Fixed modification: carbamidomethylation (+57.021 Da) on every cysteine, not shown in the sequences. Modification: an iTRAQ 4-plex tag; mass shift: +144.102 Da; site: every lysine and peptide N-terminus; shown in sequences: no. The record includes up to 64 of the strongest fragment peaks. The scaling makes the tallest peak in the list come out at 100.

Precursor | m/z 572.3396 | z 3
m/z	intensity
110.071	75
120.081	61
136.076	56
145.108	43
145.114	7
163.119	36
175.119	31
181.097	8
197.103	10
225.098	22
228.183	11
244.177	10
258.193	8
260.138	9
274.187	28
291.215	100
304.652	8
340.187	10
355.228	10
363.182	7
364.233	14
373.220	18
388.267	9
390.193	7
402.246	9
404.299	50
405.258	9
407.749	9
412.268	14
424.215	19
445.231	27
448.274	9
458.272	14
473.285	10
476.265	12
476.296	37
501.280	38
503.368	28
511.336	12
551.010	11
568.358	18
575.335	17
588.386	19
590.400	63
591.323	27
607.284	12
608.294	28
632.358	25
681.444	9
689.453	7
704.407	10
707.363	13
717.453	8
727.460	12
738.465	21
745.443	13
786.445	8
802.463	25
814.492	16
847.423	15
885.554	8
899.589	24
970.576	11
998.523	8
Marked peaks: y1 at 291.215 | imm. H at 110.071 | y4 at 590.400 | y2 at 404.299 | cleaved tag at 145.108 | y3 at 503.368 | y1-NH3 at 274.187 | b5 at 632.358 | b7 at 802.463 | b7-CH4SO at 738.465 | b5-CH4SO at 568.358 | b4 at 575.335 | y6 at 814.492 | b3-CH4SO at 412.268 | y5 2+ at 364.233 | b6 at 745.443 | b3 at 476.265 | y5 at 727.460 | b4-CH4SO at 511.336 | y8 at 970.576 | parent-CH4SO 3+ at 551.010 | y5-H2O 2+ at 355.228 | a3 at 448.274 | b6-CH4SO at 681.444 | y6 2+ at 407.749 | b2 at 363.182
Suggested sequence: M(ox)ALVGLGVSHSVLK
Probability correct: 0.99
Next best: n/a
PTMs: oxidation on M1
Chemical formula: C71[13C]6H135N19[15N]2O20S
Precursor error: -5.0 ppm
Neutral mass: 1713.997 Da

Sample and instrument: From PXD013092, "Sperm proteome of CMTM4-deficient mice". Sample: Mus musculus. The sample: material: sperm; itraq mix: Cmtm4 knockout and wild type. Protein cleavage by trypsin. For these measurements the instrument was Q Exactive.